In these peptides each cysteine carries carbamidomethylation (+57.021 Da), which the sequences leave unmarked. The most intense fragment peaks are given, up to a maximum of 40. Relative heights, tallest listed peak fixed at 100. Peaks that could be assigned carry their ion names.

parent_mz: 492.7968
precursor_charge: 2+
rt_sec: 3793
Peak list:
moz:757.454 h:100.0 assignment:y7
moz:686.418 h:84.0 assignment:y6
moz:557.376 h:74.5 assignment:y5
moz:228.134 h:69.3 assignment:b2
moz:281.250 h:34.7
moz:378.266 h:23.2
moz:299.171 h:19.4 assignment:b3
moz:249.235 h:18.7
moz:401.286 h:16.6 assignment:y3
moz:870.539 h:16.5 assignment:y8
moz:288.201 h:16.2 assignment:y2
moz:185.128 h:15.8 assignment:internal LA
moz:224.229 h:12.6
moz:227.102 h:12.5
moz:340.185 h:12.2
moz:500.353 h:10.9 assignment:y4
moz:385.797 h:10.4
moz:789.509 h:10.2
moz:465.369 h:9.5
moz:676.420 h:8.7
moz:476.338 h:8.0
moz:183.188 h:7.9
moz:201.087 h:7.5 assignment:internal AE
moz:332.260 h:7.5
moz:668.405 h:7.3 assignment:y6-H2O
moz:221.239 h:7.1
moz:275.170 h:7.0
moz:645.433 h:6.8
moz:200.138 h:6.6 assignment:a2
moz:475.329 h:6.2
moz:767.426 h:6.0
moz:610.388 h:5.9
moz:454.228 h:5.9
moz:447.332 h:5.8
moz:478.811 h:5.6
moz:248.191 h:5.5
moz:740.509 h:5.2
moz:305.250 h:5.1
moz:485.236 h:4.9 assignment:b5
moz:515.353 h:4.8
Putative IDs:
1. (carb)-ALAEGVLLR - secure, 99%
Molecular formula: C43H77N13O13
Monoisotopic mass: 983.5764 Da
Precursor error: +2.7 ppm
Bond coverage: 7 of 8
Protein match: Glutathione synthetase (GSS, P48637)
Residues: 26-34
Protein's organism: Homo sapiens

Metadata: Biological source: Homo sapiens. Conditions of this sample: strain: BT-474; material: cultured breast cancer cells; extract: full proteome, hydrophilic strong anion exchange fractionation; fraction: 6. The peptides result from digestion with trypsin. Fragmentation by HCD.